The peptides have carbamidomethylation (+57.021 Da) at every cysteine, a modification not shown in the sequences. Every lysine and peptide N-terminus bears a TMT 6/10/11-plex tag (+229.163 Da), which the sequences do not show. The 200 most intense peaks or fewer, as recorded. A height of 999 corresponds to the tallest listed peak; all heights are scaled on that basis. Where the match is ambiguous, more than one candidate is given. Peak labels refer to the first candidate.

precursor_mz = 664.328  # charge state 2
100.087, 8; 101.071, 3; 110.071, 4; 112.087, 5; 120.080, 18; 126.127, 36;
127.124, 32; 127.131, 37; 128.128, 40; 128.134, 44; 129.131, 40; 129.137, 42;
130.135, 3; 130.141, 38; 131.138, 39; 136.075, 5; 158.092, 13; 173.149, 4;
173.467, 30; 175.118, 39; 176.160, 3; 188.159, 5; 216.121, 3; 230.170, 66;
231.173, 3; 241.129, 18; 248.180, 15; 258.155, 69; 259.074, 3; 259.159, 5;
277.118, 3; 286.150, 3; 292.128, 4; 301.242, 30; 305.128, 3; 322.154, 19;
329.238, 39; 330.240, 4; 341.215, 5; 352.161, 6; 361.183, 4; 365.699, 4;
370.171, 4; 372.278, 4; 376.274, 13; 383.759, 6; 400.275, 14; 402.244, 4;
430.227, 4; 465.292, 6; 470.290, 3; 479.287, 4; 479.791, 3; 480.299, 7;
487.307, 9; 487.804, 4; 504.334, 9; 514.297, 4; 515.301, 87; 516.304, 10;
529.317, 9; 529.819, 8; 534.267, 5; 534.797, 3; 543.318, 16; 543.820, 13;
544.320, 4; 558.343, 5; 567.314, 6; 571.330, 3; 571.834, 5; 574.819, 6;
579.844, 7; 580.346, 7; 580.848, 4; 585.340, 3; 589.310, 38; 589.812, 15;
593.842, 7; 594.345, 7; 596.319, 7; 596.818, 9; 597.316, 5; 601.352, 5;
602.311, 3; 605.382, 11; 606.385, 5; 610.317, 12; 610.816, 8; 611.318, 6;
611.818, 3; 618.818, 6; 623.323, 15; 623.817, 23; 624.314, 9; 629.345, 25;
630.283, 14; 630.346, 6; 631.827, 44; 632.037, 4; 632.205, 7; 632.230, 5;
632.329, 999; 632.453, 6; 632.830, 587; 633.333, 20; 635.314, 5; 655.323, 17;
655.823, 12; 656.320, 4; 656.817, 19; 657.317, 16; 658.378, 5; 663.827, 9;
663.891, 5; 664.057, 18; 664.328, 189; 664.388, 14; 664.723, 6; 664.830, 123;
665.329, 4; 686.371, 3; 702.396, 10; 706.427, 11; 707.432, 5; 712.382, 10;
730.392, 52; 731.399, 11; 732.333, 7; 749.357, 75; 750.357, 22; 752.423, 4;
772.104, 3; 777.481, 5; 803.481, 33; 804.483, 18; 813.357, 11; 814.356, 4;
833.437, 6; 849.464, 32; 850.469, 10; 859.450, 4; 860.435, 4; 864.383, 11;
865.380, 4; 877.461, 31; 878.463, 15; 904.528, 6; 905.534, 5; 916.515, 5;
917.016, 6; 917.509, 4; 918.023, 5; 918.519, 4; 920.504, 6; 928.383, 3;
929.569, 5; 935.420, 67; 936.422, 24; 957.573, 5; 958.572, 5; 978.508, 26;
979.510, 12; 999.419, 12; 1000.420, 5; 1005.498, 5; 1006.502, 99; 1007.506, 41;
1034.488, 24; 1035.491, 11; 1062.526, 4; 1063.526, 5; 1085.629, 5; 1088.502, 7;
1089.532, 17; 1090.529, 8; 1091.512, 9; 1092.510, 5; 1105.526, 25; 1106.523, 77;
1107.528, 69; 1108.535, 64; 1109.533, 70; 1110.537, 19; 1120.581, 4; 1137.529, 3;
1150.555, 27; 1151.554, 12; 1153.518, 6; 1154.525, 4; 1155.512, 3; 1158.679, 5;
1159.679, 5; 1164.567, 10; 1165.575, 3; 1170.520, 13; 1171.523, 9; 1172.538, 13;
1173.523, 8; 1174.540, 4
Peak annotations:
175.118	y1 +R
322.154	y2 +M(ox)
813.357	y6
928.383	y7 +D
999.419	y8 +A
329.238	b1 +V
400.275	b2 +A
515.301	b3 +D
629.345	b4 +N
730.392	b5 +T
877.461	b6 +F
1006.502	b7 +E
158.092	y1-NH3
258.155	y2-CH4SO
305.128	y2-NH3
534.267	y4-CH4SO
635.314	y5-CH4SO
749.357	y6-CH4SO
864.383	y7-CH4SO
935.420	y8-CH4SO
712.382	b5-H2O
859.450	b6-H2O
860.435	b6-NH3
1089.532	b8-CH4SO
301.242	a1
372.278	a2
487.307	a3
601.352	a4
702.396	a5
849.464	a6
978.508	a7
632.329	prec-CH4SO²⁺
655.323	prec-H2O²⁺
664.328	prec²⁺
112.087	Imm-R-NH3
120.080	Imm-F
230.170	intact tag
126.127	tag reporter
127.124	tag reporter
127.131	tag reporter
128.128	tag reporter
128.134	tag reporter
129.131	tag reporter
129.137	tag reporter
130.135	tag reporter
130.141	tag reporter
131.138	tag reporter
231.173	intact tag iso1
259.159	y2-CH4SO iso1
330.240	b1 iso1
516.304	b3 iso1
630.346	b4 iso1
632.830	prec-CH4SO²⁺ iso1
633.333	prec-CH4SO²⁺ iso2
655.823	prec-H2O²⁺ iso1
656.320	prec-H2O²⁺ iso2
664.830	prec²⁺ iso1
665.329	prec²⁺ iso2
731.399	b5 iso1
750.357	y6-CH4SO iso1
814.356	y6 iso1
850.469	a6 iso1
865.380	y7-CH4SO iso1
878.463	b6 iso1
936.422	y8-CH4SO iso1
979.510	a7 iso1
1000.420	y8 iso1
1007.506	b7 iso1
1090.529	b8-CH4SO iso1
Putative IDs:
  VADNTFEM(ox)R (confidence 0.99)
Modifications: oxidation on M8
Formula: C53[13C]4H91N14[15N]O19S
Monoisotopic mass: 1326.6441 Da
Bond coverage: 8 of 8
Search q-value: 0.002
Protein: NmrA-like domain-containing protein (CTHT_0072310, G0SFV9)
Location: 212-220
Protein's organism: Chaetomium thermophilum
Observed mass: 1326.641 Da
Stretches of unproven order: none

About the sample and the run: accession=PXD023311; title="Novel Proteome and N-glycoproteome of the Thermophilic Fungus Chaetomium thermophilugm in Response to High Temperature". Source species: Thermochaetoides thermophila. Enzyme used for proteolysis: trypsin. Measured on Q Exactive Plus (HCD).